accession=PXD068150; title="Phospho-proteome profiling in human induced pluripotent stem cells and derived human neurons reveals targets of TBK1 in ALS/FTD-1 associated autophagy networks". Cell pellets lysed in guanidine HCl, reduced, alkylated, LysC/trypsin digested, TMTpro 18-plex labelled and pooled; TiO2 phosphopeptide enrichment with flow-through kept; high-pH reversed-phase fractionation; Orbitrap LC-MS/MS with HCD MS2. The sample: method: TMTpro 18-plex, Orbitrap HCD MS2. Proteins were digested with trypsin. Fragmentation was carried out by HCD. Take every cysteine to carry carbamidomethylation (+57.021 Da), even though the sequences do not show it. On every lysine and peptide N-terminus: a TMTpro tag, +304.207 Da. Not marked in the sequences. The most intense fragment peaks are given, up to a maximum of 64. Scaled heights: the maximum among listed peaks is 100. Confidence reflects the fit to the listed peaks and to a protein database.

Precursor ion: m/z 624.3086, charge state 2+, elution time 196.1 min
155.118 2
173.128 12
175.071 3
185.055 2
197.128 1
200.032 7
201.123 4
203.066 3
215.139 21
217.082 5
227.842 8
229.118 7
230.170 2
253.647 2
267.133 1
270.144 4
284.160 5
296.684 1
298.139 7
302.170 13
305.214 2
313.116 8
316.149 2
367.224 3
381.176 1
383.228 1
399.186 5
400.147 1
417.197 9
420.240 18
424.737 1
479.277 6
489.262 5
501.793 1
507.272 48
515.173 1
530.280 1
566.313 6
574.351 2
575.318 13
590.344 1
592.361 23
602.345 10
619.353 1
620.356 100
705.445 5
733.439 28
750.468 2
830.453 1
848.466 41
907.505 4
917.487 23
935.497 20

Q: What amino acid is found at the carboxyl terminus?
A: T = threonine.

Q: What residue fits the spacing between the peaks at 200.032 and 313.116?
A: The spacing of 113.084 matches leucine or isoleucine (L/I), whose residue mass is 113.084.

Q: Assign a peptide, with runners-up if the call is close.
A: DSLIDSLT[+79.9663] (99%)

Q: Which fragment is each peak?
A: {"y1": 200.03, "y2": 313.12, "y3": 400.15, "y4": 515.17, "b1": 420.24, "b2": 507.27, "b3": 620.36, "b4": 733.44, "b5": 848.47, "b6": 935.50, "y2-H3PO4": 215.14, "y3-H3PO4": 302.17, "y4-H3PO4": 417.20, "y5-H3PO4": 530.28, "b2-H2O": 489.26, "b3-H2O": 602.35, "b5-H2O": 830.45, "b6-H2O": 917.49, "a2": 479.28, "a3": 592.36, "a4": 705.45, "a6": 907.51, "prec-H3PO4²⁺": 575.32, "internal SL-CO": 173.13, "internal DS-CO": 175.07, "internal DS-H2O": 185.06, "internal SL": 201.12, "internal DS": 203.07, "internal ID": 229.12, "internal IDS-H2O": 298.14, "internal IDS": 316.15, "cleaved tag": 305.21}